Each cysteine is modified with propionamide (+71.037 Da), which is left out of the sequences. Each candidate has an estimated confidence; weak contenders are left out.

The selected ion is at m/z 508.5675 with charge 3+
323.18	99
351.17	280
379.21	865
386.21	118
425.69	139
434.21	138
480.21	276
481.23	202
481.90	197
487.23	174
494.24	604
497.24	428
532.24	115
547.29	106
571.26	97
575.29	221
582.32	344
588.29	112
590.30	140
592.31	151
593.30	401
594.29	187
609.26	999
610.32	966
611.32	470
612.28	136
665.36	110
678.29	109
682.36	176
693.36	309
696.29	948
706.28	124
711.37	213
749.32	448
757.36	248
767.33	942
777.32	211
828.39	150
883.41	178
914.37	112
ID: (-18.01)-EKEQLM(+15.99)ASDDFGR
Confidence: 70%
Observed mass: 1522.681 Da
Peak assignments:
mz,ion
351.17,b3-18
379.21,y3
386.21,KEQ internal
480.21,b4-17
487.23,parent-64^3
494.24,y4
497.24,b4
582.32,a5
592.31,b5-18
593.30,b5-17
609.26,y5
610.32,b5
678.29,y6-18
693.36,b6-64
696.29,y6
749.32,y7-18
757.36,b6
767.33,y7
828.39,b7
914.37,y8

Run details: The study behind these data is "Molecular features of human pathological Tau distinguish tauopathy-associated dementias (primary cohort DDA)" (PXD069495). Source species: Homo sapiens. Protease used: trypsin. Source instrument: timsTOF Pro.